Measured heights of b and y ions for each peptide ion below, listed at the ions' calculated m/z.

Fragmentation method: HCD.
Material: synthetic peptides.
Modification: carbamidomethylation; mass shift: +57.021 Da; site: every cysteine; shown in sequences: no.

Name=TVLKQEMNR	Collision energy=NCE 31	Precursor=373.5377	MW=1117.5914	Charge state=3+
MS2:
175.119:100.0 <y1>
201.123:23.1 <b2>
403.203:21.1 <y6 2+>
420.202:22.9 <y3>
549.245:34.5 <y4>
677.304:93.6 <y5>
805.398:19.8 <y6>
END

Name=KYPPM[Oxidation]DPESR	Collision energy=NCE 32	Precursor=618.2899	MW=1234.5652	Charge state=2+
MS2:
175.119:2.1 <y1>
262.151:8.7 <y2>
292.166:5.2 <b2>
389.218:1.0 <b3>
424.184:10.5 <y7 2+>
472.711:100.0 <y8 2+>
488.246:20.5 <y4>
554.242:3.2 <y9 2+>
603.273:1.0 <y5>
748.333:3.2 <b6>
750.309:1.2 <y6>
847.361:8.2 <y7>
944.414:21.2 <y8>
974.429:0.8 <b8>
1107.478:1.9 <y9>
END

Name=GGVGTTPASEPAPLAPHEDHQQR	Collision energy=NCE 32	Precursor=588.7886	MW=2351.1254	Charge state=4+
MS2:
115.050:0.6 <b2>
175.119:4.1 <y1>
214.119:6.6 <b3>
271.140:2.5 <b4>
303.178:2.5 <y2>
372.188:2.5 <b5>
431.236:3.3 <y3>
443.222:32.8 <y11 3+>
473.235:2.9 <b6>
475.215:12.0 <y7 2+>
499.252:5.1 <y13 3+>
523.742:45.7 <y8 2+>
559.260:24.0 <y9 2+>
568.295:13.5 <y4>
570.288:4.9 <b7>
571.276:3.9 <y15 3+>
615.802:10.3 <y10 2+>
627.306:11.8 <y17 3+>
641.325:3.4 <b8>
664.329:100.0 <y11 2+>
683.322:4.7 <y5>
699.847:10.2 <y12 2+>
728.357:1.6 <b9>
748.374:44.3 <y13 2+>
812.365:5.8 <y6>
856.411:8.9 <y15 2+>
857.400:10.2 <b10>
891.930:3.5 <y16 2+>
892.926:1.8 <b19 2+>
940.456:4.1 <y17 2+>
949.423:5.1 <y7>
1025.485:1.8 <b21 2+>
1025.490:1.8 <b12>
1046.476:28.3 <y8>
1117.513:6.3 <y9>
1327.650:1.6 <y11>
END

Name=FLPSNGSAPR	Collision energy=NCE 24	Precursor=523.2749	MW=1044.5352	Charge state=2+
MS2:
175.119:0.1 <y1>
261.160:9.1 <b2>
272.172:0.5 <y2>
301.156:0.1 <y6 2+>
343.209:0.4 <y3>
344.672:0.1 <y7 2+>
358.213:0.2 <b3>
393.199:100.0 <y8 2+>
430.241:0.3 <y4>
445.245:0.1 <b4>
449.741:1.9 <y9 2+>
487.262:1.5 <y5>
559.287:0.1 <b5>
601.305:2.5 <y6>
616.309:0.1 <b6>
688.337:2.9 <y7>
785.390:30.7 <y8>
898.474:0.1 <y9>
END

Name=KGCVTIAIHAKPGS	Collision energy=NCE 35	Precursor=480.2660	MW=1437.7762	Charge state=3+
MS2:
106.050:10.3 <y1>
163.071:0.7 <y2>
186.124:4.8 <b2>
260.124:75.3 <y3>
273.639:7.6 <b5 2+>
298.661:100.0 <y6 2+>
330.181:0.7 <b6 2+>
346.154:3.8 <b3>
355.203:16.1 <y7 2+>
365.699:2.9 <b7 2+>
388.219:26.5 <y4>
390.722:10.4 <y8 2+>
422.241:2.2 <b8 2+>
445.223:9.0 <b4>
447.264:3.7 <y9 2+>
459.256:39.1 <y5>
490.771:9.4 <b9 2+>
497.788:7.4 <y10 2+>
526.289:4.7 <b10 2+>
546.270:21.5 <b5>
547.322:4.4 <y11 2+>
590.337:4.2 <b11 2+>
596.315:50.2 <y6>
627.337:2.9 <y12 2+>
655.848:8.6 <y13 2+>
659.354:21.9 <b6>
667.374:1.8 <b13 2+>
709.399:11.4 <y7>
730.392:30.3 <b7>
780.436:13.0 <y8>
843.476:15.2 <b8>
893.520:3.8 <y9>
994.568:5.9 <y10>
1051.572:2.8 <b10>
1093.636:1.6 <y11>
END

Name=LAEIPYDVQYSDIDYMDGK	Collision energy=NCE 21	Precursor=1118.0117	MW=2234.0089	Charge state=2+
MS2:
185.128:5.7 <b2>
204.134:2.4 <y2>
314.171:37.8 <b3>
319.161:2.2 <y3>
427.255:26.5 <b4>
450.202:2.9 <y4>
613.265:3.5 <y5>
728.292:5.4 <y6>
802.398:2.7 <b7>
841.376:2.2 <y7>
901.467:6.6 <b8>
904.888:100.0 <y15 2+>
956.403:3.0 <y8>
961.430:15.1 <y16 2+>
1025.951:6.2 <y17 2+>
1029.525:4.0 <b9>
1043.435:8.7 <y9>
1061.470:1.8 <y18 2+>
1206.498:12.2 <y10>
1334.557:11.8 <y11>
1433.625:5.1 <y12>
1507.731:2.1 <b13>
1548.652:6.6 <y13>
1711.716:2.2 <y14>
1785.822:2.1 <b15>
1808.768:79.0 <y15>
END

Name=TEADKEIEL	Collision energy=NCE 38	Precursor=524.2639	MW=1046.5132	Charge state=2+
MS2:
132.102:78.9 <y1>
231.098:100.0 <b2>
273.132:0.7 <b5 2+>
302.135:10.4 <b3>
337.653:1.3 <b6 2+>
374.229:1.6 <y3>
417.162:14.2 <b4>
458.717:3.6 <b8 2+>
503.271:0.7 <y4>
545.257:12.3 <b5>
631.366:9.4 <y5>
674.299:40.0 <b6>
746.393:4.4 <y6>
787.383:11.1 <b7>
817.430:12.4 <y7>
916.426:2.8 <b8>
946.473:1.6 <y8>
END

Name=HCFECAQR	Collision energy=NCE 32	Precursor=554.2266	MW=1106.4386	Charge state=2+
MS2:
175.119:12.0 <y1>
298.097:40.3 <b2>
303.178:1.7 <y2>
374.215:3.8 <y3>
485.697:3.8 <y7 2+>
534.245:12.2 <y4>
574.208:5.0 <b4>
663.288:16.1 <y5>
734.238:2.1 <b5>
805.276:4.9 <b6>
810.356:77.2 <y6>
970.387:100.0 <y7>
END

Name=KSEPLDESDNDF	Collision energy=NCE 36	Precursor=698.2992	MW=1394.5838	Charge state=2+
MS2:
166.086:100.0 <y1>
216.134:13.9 <b2>
281.113:37.8 <y2>
345.177:69.6 <b3>
395.156:2.4 <y3>
442.230:6.3 <b4>
555.314:32.3 <b5>
670.341:55.4 <b6>
726.258:2.5 <y6>
799.383:21.3 <b7>
1001.442:24.6 <b9>
1051.422:3.0 <y9>
1115.485:5.2 <b10>
1230.512:12.0 <b11>
END

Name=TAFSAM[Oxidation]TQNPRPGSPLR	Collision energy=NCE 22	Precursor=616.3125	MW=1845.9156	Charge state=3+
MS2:
173.092:26.8 <b2>
320.160:14.1 <b3>
407.193:4.5 <b4>
440.262:12.8 <y8 2+>
478.230:1.8 <b5>
497.283:7.9 <y9 2+>
561.312:5.6 <y10 2+>
611.288:1.2 <b11 2+>
611.836:18.4 <y11 2+>
625.265:1.4 <b6>
626.362:1.8 <y6>
685.354:33.1 <y12 2+>
720.872:40.3 <y13 2+>
764.388:100.0 <y14 2+>
836.909:3.8 <b16 2+>
837.923:78.5 <y15 2+>
854.371:1.3 <b8>
968.414:1.2 <b9>
END

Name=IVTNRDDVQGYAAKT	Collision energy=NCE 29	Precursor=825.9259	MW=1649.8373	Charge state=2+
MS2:
120.066:0.8 <y1>
213.160:19.4 <b2>
248.160:78.5 <y2>
314.207:2.6 <b3>
319.198:36.2 <y3>
390.235:30.4 <y4>
407.706:1.1 <b7 2+>
457.241:1.5 <b8 2+>
521.270:10.6 <b9 2+>
549.781:41.9 <b10 2+>
553.298:6.3 <y5>
584.352:5.6 <b5>
610.320:17.3 <y6>
631.312:19.6 <b11 2+>
666.831:16.9 <b12 2+>
699.378:11.8 <b6>
702.349:6.4 <b13 2+>
719.850:11.7 <y13 2+>
738.378:8.0 <y7>
766.397:7.2 <b14 2+>
769.384:4.8 <y14 2+>
814.405:48.9 <b7>
837.446:12.1 <y8>
913.474:28.5 <b8>
952.473:3.5 <y9>
1041.532:41.2 <b9>
1067.500:1.6 <y10>
1098.554:50.6 <b10>
1223.601:1.1 <y11>
1261.617:44.0 <b11>
1332.654:62.8 <b12>
1337.644:1.1 <y12>
1403.691:100.0 <b13>
1438.692:6.0 <y13>
END